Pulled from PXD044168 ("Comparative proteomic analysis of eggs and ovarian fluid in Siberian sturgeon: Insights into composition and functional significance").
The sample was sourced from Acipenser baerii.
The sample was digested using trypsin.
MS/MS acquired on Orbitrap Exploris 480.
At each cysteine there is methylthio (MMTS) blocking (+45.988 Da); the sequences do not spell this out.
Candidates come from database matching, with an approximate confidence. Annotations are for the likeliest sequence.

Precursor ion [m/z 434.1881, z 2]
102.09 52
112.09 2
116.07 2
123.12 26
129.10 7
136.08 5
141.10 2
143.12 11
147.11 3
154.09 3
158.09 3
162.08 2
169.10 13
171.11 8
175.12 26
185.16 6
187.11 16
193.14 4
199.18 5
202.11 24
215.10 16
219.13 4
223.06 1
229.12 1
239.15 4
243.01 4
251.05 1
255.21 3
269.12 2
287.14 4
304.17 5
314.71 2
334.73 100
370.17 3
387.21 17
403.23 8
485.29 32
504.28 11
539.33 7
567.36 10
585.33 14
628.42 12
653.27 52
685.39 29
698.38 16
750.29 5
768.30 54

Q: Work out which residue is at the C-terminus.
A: Residue: arginine (R).

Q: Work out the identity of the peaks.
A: 175.12 = y(1), 403.23 = y(3), 504.28 = y(4), 653.27 = y(5), 768.30 = y(6), 215.10 = b(2), 287.14 = y(2)-NH3, 750.29 = y(6)-H2O, 187.11 = a(2), 112.09 = R-NH3 immonium

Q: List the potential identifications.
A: VDCTVER - high